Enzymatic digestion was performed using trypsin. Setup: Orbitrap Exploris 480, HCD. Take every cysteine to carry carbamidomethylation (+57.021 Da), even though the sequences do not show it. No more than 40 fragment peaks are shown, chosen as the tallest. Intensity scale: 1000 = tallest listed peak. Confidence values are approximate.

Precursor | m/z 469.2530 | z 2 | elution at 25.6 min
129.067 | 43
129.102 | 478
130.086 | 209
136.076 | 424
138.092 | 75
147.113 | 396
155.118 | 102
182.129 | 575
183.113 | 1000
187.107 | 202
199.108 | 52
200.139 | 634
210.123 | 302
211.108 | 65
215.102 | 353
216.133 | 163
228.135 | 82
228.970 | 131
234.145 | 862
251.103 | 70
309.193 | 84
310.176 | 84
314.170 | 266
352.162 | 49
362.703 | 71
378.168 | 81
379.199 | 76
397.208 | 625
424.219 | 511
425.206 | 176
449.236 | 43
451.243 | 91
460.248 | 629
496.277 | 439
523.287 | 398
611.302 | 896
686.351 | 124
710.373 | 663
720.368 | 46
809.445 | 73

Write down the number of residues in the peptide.
Number of residues: 8.

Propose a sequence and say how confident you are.
QVVDVYSK, probability 0.99

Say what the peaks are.
* 129.10 = y1-H2O
* 130.09 = y1-NH3
* 136.08 = Y immonium
* 147.11 = y1
* 187.11 = VD-CO internal
* 200.14 = a2
* 210.12 = b2-H2O
* 211.11 = b2-NH3
* 215.10 = VD internal
* 216.13 = y2-H2O
* 228.14 = b2
* 234.15 = y2
* 251.10 = YS internal
* 309.19 = b3-H2O
* 310.18 = b3-NH3
* 314.17 = VVD internal
* 378.17 = DVY internal
* 379.20 = y3-H2O
* 397.21 = y3
* 424.22 = b4-H2O
* 425.21 = b4-NH3
* 460.25 = precursor-H2O^2
* 496.28 = y4
* 523.29 = b5-H2O
* 611.30 = y5
* 686.35 = b6-H2O
* 710.37 = y6
* 809.45 = y7

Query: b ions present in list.
b2.

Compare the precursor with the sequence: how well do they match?
By calculation the m/z is 469.2531, which means an error of -0.2 ppm.

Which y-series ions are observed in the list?
y1, y2, y3, y4, y5, y6 and y7.